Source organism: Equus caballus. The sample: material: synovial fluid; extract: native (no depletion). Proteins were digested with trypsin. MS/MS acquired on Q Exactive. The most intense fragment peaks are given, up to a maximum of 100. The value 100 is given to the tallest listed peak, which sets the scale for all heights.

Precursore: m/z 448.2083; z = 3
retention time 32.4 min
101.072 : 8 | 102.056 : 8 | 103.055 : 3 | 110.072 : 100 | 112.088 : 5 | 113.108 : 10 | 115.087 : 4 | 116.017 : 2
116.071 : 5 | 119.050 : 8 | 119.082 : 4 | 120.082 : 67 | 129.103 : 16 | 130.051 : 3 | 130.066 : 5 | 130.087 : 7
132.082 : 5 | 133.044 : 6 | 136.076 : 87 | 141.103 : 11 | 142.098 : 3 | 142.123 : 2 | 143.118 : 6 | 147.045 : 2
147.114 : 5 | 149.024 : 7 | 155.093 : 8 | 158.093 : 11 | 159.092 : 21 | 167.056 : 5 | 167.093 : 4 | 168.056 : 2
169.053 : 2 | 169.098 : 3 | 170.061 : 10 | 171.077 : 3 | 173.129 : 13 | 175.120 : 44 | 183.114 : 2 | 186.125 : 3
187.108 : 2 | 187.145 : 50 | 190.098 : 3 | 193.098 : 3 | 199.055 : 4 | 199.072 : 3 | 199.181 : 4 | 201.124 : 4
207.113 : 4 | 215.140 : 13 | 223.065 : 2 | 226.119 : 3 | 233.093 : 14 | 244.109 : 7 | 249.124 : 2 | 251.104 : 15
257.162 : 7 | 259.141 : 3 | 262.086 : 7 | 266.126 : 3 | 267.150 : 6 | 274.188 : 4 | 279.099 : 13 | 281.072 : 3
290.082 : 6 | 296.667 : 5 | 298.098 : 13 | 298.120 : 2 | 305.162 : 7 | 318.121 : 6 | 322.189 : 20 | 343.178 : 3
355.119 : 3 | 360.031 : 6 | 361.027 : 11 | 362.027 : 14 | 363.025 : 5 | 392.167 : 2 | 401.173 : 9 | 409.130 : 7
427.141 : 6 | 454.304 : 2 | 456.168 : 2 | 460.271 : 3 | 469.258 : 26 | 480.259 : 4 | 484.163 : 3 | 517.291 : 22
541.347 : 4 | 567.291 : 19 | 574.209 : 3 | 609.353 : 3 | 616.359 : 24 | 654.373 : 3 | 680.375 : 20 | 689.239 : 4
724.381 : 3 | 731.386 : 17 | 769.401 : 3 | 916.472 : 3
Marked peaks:
175.120,y1 +R
322.189,y2 +F
469.258,y3 +F
654.373,y4 +K(cam)
769.401,y5 +D
916.472,y6 +F
298.098,b2 +HC(cam)
427.141,b3 +E
574.209,b4 +F
689.239,b5 +D
158.093,y1-NH3
305.162,y2-NH3
409.130,b3-H2O
480.259,internal K(cam)FF
102.056,E immonium
110.072,H immonium
112.088,R-NH3 immonium
120.082,F immonium
133.044,C(cam) immonium
Best match: HC(cam)EFDK(cam)FFR
Conf.: 0.90
Bonds covered: 7 of 8; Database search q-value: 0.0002; Source protein: Serotransferrin (TF, P27425); Position in protein: 497-505; Residues the ladder does not order: H1-C2